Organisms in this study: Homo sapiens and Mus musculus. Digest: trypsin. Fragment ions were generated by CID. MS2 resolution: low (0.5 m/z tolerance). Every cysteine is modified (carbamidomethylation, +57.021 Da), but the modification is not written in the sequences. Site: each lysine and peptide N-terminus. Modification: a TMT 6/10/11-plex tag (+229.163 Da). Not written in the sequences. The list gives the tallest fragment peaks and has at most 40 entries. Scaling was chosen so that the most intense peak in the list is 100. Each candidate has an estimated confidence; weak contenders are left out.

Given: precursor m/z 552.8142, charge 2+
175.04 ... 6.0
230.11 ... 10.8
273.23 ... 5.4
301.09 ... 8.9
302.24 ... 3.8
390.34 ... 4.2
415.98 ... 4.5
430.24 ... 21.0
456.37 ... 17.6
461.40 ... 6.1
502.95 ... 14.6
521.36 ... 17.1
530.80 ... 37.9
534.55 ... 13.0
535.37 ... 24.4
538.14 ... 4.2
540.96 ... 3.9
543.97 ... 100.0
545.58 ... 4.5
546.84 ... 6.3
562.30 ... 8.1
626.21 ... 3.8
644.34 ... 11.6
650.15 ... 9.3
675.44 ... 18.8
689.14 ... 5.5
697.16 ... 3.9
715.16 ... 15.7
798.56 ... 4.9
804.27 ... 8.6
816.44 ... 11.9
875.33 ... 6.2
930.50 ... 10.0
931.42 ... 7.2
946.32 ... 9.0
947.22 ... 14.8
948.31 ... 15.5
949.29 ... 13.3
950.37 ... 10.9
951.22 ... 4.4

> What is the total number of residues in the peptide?
8 residues in total.

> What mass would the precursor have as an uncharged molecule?
1103.614 Da [(m/z − 1.00728) × 2].

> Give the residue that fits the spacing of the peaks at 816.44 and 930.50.
Gap 114.06: asparagine (N), residue mass 114.04.

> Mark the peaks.
y1 175.04; a1 273.23; b1 301.09; y3 390.34; b2 430.24; precursor-H2O++ 543.97; y5 562.30; b4-H2O 626.21; b4 644.34; y6 675.44; b6-H2O 798.56; y7 804.27; b6 816.44; b7 930.50; b7 M+1 931.42

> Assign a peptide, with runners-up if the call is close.
AELTATNR - high

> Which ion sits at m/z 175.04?
m/z 175.04 is labelled y1, which refers to the last residue (R), charge 1+.